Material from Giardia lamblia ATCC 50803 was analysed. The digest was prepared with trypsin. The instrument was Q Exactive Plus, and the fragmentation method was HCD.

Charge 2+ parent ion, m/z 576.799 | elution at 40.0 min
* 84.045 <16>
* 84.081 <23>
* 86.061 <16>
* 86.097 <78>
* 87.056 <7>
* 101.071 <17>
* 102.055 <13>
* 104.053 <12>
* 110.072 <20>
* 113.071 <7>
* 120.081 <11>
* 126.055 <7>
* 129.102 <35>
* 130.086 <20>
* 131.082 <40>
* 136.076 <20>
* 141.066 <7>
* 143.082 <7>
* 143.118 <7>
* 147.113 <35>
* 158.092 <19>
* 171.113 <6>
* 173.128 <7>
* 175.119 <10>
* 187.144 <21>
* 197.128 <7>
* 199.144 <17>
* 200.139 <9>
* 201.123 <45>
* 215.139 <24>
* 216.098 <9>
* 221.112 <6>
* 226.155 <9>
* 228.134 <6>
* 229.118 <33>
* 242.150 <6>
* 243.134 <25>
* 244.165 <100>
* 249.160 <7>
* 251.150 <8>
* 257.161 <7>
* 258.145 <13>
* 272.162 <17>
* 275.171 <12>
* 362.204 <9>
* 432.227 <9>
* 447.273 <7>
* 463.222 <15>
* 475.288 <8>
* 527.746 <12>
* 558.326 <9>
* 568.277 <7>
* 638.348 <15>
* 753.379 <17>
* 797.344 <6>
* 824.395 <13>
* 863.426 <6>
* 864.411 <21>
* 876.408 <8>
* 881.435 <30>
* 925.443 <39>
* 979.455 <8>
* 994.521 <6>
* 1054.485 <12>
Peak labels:
- 147.113: y1
- 275.171: y2
- 475.288: y4
- 638.348: y5
- 753.379: y6
- 881.435: y7
- 994.521: y8
- 272.162: b2
- 129.102: y1-H2O
- 130.086: y1-NH3
- 257.161: y2-H2O
- 258.145: y2-NH3
- 863.426: y7-H2O
- 864.411: y7-NH3
- 131.082: a1
- 244.165: a2
- 173.128: int. SI-CO
- 201.123: int. SI
- 242.150: int. LQ
- 84.045: imm. Q-NH3
- 84.081: imm. K-NH3
- 86.097: imm. L/I
- 101.071: imm. Q
- 136.076: imm. Y
Candidate: [Carbamidomethyl]-TLQDYSIQK
Match confidence: 75%
Close rivals: another sequence or form (25%)